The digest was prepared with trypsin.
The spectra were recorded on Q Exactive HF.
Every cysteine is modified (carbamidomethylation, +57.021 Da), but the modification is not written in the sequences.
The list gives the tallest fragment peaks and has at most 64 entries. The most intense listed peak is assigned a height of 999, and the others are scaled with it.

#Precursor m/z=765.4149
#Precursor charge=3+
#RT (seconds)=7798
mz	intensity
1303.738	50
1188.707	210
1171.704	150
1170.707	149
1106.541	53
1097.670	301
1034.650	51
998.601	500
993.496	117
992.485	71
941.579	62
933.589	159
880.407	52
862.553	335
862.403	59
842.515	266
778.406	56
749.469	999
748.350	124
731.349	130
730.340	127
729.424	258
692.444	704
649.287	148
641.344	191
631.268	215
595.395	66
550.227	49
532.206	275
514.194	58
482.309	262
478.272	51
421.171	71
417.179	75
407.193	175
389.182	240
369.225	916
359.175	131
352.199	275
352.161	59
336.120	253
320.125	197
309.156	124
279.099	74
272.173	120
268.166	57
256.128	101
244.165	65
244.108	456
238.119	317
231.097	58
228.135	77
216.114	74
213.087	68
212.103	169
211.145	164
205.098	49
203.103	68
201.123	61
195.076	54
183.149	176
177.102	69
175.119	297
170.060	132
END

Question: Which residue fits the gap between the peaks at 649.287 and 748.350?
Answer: It works out to 99.063, which fits valine (V) (residue mass 99.068).

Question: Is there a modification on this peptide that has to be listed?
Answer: No, there is none to report.

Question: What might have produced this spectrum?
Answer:
#1 ETGFDVVMINPGTALGPLLPPR [0.99]

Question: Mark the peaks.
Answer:
* 175.119 = y(1)+
* 177.102 = int GF-CO
* 183.149 = int PL-CO
* 203.103 = a(2)+
* 205.098 = int GF
* 211.145 = int PL
* 212.103 = int NP
* 213.087 = b(2)-H2O+
* 228.135 = int IN
* 231.097 = b(2)+
* 238.119 = int PGT-H2O
* 256.128 = int PGT
* 268.166 = int LGP
* 272.173 = y(2)+
* 320.125 = int GFD
* 352.199 = y(3)-NH3+
* 359.175 = int MIN
* 369.225 = y(3)+
* 417.179 = b(4)-H2O+
* 421.171 = int TGFD
* 482.309 = y(4)+
* 532.206 = b(5)-H2O+
* 595.395 = y(5)+
* 631.268 = b(6)-H2O+
* 649.287 = b(6)+
* 692.444 = y(6)+
* 730.340 = b(7)-H2O+
* 748.350 = b(7)+
* 749.469 = y(7)+
* 862.553 = y(8)+
* 933.589 = y(9)+
* 992.485 = b(9)+
* 1034.650 = y(10)+
* 1170.707 = y(12)-H2O+
* 1171.704 = y(12)-NH3+
* 1188.707 = y(12)+

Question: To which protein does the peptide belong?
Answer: NAD-dependent epimerase/dehydratase domain-containing protein (LOC100806281, A0A0R4J4L1), residues 176 to 197 (other genes whose proteins hold it: 5).